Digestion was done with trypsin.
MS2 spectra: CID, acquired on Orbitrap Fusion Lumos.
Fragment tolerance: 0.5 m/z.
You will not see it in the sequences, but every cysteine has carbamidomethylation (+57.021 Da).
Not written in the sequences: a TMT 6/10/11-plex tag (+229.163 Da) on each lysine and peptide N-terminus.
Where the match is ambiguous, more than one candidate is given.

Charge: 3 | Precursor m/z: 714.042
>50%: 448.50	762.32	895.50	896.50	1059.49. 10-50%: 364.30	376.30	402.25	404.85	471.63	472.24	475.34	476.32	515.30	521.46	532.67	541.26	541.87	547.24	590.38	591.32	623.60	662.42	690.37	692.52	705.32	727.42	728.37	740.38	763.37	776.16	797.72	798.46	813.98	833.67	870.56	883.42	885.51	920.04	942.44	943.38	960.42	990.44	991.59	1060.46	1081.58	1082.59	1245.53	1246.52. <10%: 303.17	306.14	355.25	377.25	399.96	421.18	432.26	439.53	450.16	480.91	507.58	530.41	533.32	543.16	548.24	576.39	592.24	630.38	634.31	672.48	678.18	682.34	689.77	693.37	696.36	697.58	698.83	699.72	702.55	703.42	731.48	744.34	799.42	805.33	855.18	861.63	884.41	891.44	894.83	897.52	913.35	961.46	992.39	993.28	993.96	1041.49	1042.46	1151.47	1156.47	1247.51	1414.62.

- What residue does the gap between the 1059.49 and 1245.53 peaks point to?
  Delta = 186.04; match: tryptophan (W) (residue mass 186.08).

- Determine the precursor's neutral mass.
  It is 2139.104 Da, since (m/z − 1.00728) × 3 gives that value.

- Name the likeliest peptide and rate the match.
  - SDDSQPTVWPAHDVK	confident

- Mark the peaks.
  364.30 y4^2+, 376.30 y1, 377.25 y1 isotope, 432.26 b2, 448.50 y6^2+, 475.34 y2, 476.32 y2 isotope, 480.91 b7^2+, 521.46 b8-18^2+, 530.41 b8^2+, 541.26 y7^2+, 547.24 b3, 548.24 b3 isotope, 590.38 y3, 623.60 b9^2+, 634.31 b4, 690.37 y10^2+, 727.42 y4, 728.37 y4 isotope, 744.34 b5-18, 762.32 b5, 763.37 b5 isotope, 776.16 b12^2+, 797.72 y12^2+, 798.46 y5, 799.42 y5 isotope, 833.67 b13^2+, 855.18 y13^2+, 883.42 b14^2+, 895.50 y6, 942.44 b7-18, 960.42 b7, 961.46 b7 isotope, 1041.49 b8-18, 1059.49 b8, 1081.58 y7, 1245.53 b9

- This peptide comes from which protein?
  Transcription factor SPT20 homolog (SUPT20H, Q8NEM7), residues 320 to 334.